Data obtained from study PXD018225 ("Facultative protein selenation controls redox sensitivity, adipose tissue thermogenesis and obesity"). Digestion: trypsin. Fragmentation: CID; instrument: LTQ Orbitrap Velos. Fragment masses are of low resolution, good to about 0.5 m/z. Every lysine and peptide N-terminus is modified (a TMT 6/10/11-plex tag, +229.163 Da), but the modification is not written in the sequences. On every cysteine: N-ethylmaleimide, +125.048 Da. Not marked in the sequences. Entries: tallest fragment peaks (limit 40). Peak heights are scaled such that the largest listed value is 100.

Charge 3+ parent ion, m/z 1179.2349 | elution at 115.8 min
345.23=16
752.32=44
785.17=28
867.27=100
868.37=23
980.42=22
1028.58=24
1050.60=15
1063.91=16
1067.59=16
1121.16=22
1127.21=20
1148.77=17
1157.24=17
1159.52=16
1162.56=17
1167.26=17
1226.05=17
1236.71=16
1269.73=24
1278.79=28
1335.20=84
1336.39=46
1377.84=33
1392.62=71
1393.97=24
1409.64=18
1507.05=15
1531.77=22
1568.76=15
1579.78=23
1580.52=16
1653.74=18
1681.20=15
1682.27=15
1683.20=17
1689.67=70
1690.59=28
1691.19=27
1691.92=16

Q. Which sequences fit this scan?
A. DEYDDLSDLNAVQMESVREWEMQFK (near certain)

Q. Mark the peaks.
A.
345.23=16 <b1>
752.32=44 <b4>
785.17=28 <y10^2>
867.27=100 <b5>
868.37=23 <b5 M+1>
980.42=22 <b6>
1028.58=24 <y14^2>
1050.60=15 <?>
1063.91=16 <y15^2>
1067.59=16 <b7>
1121.16=22 <y16^2>
1127.21=20 <?>
1148.77=17 <?>
1157.24=17 <?>
1159.52=16 <?>
1162.56=17 <?>
1167.26=17 <?>
1226.05=17 <y18-H2O^2>
1236.71=16 <?>
1269.73=24 <y19-H2O^2>
1278.79=28 <y19^2>
1335.20=84 <y20^2>
1336.39=46 <?>
1377.84=33 <b21^2>
1392.62=71 <y21^2>
1393.97=24 <?>
1409.64=18 <b10>
1507.05=15 <b23^2>
1531.77=22 <y23^2>
1568.76=15 <y10>
1579.78=23 <b12>
1580.52=16 <b24^2>
1653.74=18 <?>
1681.20=15 <?>
1682.27=15 <?>
1683.20=17 <?>
1689.67=70 <?>
1690.59=28 <?>
1691.19=27 <?>
1691.92=16 <?>

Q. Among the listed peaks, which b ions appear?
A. b1, b4, b5, b6, b7, b10, b12, b21, b23 and b24.

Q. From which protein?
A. Membrane-associated progesterone receptor component 2 (Pgrmc2, Q80UU9), residues 161 to 185.

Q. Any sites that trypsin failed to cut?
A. No cut occurred after R18, so the count is 1.